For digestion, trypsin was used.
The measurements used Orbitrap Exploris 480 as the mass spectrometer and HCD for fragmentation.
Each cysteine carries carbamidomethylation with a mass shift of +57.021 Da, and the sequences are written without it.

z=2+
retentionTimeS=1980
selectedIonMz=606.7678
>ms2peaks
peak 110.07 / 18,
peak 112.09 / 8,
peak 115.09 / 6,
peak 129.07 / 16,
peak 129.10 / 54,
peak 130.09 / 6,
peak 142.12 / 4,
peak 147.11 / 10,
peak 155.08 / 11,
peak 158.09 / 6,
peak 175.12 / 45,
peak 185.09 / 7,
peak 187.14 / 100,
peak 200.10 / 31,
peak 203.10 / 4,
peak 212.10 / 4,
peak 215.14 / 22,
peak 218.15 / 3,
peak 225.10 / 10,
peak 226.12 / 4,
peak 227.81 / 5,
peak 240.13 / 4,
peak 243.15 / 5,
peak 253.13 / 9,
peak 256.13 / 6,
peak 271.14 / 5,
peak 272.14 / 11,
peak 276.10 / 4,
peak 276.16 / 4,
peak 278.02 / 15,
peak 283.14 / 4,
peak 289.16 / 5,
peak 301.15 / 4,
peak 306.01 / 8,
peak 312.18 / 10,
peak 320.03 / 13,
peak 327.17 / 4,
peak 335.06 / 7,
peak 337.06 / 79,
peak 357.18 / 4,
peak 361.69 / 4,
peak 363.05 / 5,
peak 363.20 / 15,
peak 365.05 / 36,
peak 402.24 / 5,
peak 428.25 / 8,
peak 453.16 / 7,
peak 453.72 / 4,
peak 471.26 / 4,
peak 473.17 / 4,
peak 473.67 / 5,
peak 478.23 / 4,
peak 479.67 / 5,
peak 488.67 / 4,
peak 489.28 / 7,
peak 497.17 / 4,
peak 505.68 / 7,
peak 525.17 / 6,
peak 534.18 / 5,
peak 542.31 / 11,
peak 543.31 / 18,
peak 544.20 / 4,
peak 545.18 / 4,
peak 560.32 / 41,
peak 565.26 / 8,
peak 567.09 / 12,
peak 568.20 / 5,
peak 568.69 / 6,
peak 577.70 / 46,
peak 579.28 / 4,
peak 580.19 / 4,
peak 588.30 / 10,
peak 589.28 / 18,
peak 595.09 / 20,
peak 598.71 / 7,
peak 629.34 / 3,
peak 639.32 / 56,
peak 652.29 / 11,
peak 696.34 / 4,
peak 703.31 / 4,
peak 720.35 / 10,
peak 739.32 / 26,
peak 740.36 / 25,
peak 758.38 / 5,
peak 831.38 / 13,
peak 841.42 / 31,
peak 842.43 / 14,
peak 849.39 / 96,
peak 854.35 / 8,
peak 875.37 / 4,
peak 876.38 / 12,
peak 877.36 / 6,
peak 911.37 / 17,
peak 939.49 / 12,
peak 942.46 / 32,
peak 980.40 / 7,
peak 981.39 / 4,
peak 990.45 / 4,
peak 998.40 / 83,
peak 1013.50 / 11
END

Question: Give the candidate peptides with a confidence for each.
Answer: TLSGDSSSDSTR (99%)

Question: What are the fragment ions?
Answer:
R-NH3 immonium	112.09
y1-NH3	158.09
y1	175.12
a2	187.14
b2	215.14
y2	276.16
y3	363.20
y4	478.23
y5	565.26
y6	652.29
y7	739.32
y8	854.35
y9	911.37
y10-H2O	980.40
y10-NH3	981.39
y10	998.40